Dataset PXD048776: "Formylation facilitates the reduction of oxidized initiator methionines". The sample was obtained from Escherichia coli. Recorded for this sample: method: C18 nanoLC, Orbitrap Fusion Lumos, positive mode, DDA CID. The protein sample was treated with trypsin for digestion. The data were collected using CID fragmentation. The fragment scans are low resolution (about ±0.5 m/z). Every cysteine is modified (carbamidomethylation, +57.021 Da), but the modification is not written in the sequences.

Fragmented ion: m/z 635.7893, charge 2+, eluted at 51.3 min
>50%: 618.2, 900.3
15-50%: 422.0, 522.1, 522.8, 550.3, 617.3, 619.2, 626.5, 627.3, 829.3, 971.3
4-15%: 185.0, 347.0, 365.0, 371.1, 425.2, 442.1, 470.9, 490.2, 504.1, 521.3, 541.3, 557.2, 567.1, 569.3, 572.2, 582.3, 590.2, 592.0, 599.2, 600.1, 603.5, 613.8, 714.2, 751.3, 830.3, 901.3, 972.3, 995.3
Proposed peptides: {"GNQAADFDTFGK": "very strong"}
Chemical formula: C55H79N15O20; Matched intensity: 39%; Cleavages seen: 6 of 11; Protein match: Glucarate dehydratase-related protein (gudX, Q46915); Position in protein: 89-100; Organism: Escherichia coli; Observed mass: 1269.564 Da; Stretches of unproven order: G1-N2, D8-K12
Peak identities: 371.1 (b4), 425.2 (b5-NH3), 442.1 (b5), 541.3 (y10-H2O(2+)), 550.3 (y10(2+)), 557.2 (b6), 567.1 (y5), 626.5 (prec-H2O(2+)), 714.2 (y6), 829.3 (y7), 830.3 (y7 isotope), 900.3 (y8), 901.3 (y8 isotope), 971.3 (y9), 972.3 (y9 isotope)